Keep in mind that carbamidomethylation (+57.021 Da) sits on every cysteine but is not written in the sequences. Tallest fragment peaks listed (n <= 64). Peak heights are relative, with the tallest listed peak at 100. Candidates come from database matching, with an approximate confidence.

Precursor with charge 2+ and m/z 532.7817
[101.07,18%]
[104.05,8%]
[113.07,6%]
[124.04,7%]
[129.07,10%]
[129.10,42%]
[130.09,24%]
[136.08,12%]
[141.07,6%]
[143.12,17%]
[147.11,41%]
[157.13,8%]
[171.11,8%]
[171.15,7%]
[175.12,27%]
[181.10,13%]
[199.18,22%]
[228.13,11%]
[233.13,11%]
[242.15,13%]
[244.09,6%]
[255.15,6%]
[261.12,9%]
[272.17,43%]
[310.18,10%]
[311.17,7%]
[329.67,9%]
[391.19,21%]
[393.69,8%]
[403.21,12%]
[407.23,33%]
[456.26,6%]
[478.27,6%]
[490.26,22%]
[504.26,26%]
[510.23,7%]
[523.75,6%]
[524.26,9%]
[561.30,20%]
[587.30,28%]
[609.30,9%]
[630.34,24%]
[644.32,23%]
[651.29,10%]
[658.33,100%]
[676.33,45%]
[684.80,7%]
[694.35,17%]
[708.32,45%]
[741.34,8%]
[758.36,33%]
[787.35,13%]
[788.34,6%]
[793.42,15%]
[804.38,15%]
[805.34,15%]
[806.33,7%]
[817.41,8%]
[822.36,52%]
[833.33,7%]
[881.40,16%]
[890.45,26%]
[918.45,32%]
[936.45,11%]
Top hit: RDLAMAPYK (0.99)
PTMs: none
Precursor error: +0.4 ppm
Matched intensity: 38%
Backbone bonds with an ion: 6 of 8
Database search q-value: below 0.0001
Matched peaks: 104.05 (immonium M); 129.10 (y1-H2O); 130.09 (y1-NH3); 136.08 (immonium Y); 147.11 (y1); 310.18 (y2); 329.67 (b6^2+); 407.23 (y3); 456.26 (b4); 478.27 (y4); 524.26 (parent-NH3^2+); 587.30 (b5); 609.30 (y5); 630.34 (a6); 658.33 (b6); 793.42 (y7); 890.45 (a8); 918.45 (b8)
Likely also present: AGLNGM(ox)TMPR, 2+, precursor 532.25. Ions: 129.07 (b2); 175.12 (y1); 242.15 (b3); 272.17 (y2); 403.21 (y3); 504.26 (y4); 651.29 (y5); 708.32 (y6); 822.36 (y7)

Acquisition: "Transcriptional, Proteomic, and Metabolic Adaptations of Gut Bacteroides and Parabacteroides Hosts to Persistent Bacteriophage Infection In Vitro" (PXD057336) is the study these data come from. Digestion was done with trypsin. The fragmentation method was HCD, and the measurements were made on Orbitrap Exploris 480.